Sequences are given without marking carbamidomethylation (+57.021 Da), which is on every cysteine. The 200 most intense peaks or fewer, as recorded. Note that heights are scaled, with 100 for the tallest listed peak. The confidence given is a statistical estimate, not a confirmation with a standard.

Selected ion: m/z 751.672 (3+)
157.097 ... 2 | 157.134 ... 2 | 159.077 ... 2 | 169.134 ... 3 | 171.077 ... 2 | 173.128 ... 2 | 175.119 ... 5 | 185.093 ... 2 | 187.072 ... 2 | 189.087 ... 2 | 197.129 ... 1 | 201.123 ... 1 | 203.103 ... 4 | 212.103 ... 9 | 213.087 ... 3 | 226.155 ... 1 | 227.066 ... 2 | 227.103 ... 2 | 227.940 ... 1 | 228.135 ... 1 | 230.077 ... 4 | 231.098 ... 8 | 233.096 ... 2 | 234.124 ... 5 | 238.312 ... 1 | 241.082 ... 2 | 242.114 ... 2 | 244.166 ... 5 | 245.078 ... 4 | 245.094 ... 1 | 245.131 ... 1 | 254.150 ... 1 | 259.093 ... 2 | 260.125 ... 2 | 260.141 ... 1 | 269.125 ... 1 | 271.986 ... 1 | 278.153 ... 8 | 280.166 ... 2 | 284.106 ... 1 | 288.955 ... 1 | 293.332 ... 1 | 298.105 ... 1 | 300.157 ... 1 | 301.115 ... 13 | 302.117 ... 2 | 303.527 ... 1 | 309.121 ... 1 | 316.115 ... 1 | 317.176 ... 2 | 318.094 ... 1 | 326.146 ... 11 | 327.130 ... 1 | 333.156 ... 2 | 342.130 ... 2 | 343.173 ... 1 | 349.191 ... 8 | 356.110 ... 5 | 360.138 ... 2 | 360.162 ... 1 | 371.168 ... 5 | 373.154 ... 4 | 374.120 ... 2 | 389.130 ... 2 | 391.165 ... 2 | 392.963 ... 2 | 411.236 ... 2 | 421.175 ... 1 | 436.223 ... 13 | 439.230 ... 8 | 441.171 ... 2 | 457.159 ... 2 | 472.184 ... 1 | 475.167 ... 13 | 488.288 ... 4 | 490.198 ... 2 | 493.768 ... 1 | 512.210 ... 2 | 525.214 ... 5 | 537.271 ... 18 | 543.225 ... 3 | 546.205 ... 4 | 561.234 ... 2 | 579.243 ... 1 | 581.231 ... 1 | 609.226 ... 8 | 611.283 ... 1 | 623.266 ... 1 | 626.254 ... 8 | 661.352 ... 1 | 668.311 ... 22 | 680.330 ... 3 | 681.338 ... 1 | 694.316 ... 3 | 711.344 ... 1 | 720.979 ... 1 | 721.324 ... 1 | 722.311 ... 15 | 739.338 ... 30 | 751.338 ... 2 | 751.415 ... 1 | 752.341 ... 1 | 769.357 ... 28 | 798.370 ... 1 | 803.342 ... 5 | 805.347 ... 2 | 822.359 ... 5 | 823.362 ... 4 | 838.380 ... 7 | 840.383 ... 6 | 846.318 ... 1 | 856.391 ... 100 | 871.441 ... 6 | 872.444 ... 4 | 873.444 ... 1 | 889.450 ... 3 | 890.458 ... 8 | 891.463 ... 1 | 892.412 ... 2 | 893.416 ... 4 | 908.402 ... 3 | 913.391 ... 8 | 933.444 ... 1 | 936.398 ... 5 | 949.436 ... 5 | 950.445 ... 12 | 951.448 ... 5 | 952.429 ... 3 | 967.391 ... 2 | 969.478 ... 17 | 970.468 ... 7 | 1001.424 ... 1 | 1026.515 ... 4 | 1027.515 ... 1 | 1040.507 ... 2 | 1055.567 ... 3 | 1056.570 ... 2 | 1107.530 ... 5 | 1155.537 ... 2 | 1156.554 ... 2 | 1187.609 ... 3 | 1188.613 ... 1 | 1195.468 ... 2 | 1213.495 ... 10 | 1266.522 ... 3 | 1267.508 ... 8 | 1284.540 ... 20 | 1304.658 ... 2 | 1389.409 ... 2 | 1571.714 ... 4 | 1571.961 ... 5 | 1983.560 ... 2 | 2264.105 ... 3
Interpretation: AGGDPNNITEEDAISTMTSAMK
How sure: 0.99
Next best: none
Modifications: none
Theoretical neutral mass: 2251.9937 Da
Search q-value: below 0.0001
Organism: Schistosoma mansoni
Residues whose order the peaks leave open: A1-D4, P5-N6, M21-K22
Peak assignments: 159.077 is internal-SA, 171.077 is internal-ST-H2O, 173.128 is internal-IS-CO, 185.093 is internal-DP-CO, 187.072 is internal-DA, 189.087 is internal-ST, 201.123 is internal-IS, 203.103 is internal-TE-CO, 212.103 is internal-PN, 213.087 is internal-DP, 227.066 is internal-ED-H2O, 228.135 is internal-NI, 230.077 is internal-GGD, 231.098 is internal-TE, 233.096 is internal-TM, 241.082 is internal-EE-H2O, 242.114 is internal-TSA-H2O, 245.078 is internal-ED, 259.093 is internal-EE, 260.125 is internal-TSA, 260.141 is y2-H2O, 278.153 is y2, 298.105 is internal-EDA-H2O, 300.157 is internal-DAI, 301.115 is b4, 302.117 is b4 isotope, 316.115 is internal-EDA, 326.146 is y6-NH3²⁺, 327.130 is internal-DPN, 342.130 is internal-TEE-H2O, 349.191 is y3, 356.110 is internal-EED-H2O, 360.138 is internal-TEE, 374.120 is internal-EED, 391.165 is internal-MTSA, 421.175 is internal-STMT, 436.223 is y4, 439.230 is internal-PNNI, 441.171 is internal-DPNN, 475.167 is internal-TEED, 512.210 is b6, 537.271 is y5, 609.226 is b7-NH3, 626.254 is b7, 668.311 is y6, 711.344 is a8, 721.324 is b8-H2O, 722.311 is b8-NH3, 739.338 is b8, 769.357 is y7, 838.380 is y8-H2O, 840.383 is b9, 856.391 is y8, 969.478 is y9, 1040.507 is y10, 1155.537 is y11, 1213.495 is b12, 1266.522 is b13-H2O, 1267.508 is b13-NH3, 1284.540 is b13

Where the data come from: Sample: Schistosoma mansoni. The sample: material: esophageal fragment; time: adult, 45 days after mouse infection. Digest: trypsin.